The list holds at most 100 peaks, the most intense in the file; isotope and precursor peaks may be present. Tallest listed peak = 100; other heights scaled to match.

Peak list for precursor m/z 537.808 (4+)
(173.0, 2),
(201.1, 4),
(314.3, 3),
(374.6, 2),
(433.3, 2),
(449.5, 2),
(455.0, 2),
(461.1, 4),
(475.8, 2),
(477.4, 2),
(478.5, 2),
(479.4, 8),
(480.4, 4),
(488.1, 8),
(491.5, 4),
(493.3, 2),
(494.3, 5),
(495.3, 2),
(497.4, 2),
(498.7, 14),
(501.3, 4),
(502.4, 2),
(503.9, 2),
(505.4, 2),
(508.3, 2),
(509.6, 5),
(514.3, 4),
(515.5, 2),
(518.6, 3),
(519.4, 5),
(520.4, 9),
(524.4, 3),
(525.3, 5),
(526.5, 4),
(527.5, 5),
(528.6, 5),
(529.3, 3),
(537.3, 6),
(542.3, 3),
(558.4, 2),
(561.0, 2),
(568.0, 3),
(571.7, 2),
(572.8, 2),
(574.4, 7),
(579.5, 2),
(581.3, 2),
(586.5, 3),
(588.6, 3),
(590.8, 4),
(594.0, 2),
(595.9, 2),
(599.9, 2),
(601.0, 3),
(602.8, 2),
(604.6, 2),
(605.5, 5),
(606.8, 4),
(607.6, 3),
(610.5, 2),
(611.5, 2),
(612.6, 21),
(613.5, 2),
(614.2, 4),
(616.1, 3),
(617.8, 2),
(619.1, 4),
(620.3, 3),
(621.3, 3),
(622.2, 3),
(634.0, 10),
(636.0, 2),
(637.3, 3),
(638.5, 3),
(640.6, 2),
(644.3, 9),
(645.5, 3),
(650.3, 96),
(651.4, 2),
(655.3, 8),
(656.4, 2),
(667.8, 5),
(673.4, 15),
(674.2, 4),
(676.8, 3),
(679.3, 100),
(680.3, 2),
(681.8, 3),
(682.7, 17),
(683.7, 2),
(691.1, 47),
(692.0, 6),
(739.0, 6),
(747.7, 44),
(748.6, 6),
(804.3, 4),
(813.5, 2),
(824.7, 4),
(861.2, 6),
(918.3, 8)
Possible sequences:
#1 ISLNNIINSNKSAYDIIKK - very strong, 99%
PTMs: none
Elemental formula: C95H162N26O30
Monoisotopic mass: 2147.1950 Da
Matched intensity: 54%
Bonds covered: 7 of 18
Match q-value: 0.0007
Species: Mesomycoplasma hyopneumoniae
Neutral mass: 2147.203 Da
Residues the ladder does not order: N4-I6, S9-D15, I16-K19
Peaks accounted for: y4 (501.3); y11++ (634.0); y12++ (691.1); y13++ (747.7); y13+++ (498.7); y16+++ (612.6); y18+++ (679.3); b2 (201.1); b3 (314.3); b6 (655.3); b12++ or y17+++ (650.3); y18-H2O+++ or y18-NH3+++ (673.4); b6 iso1 (656.4)

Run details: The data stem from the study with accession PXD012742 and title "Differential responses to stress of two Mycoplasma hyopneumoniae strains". Organisms in this study: Mesomycoplasma hyopneumoniae J and Mesomycoplasma hyopneumoniae 7448. Conditions of this sample: strain: 7448; treatment: control (no stress). Digested with trypsin. MS2 spectra: CID, acquired on LTQ Orbitrap Elite. Fragment masses are of low resolution, good to about 0.5 m/z.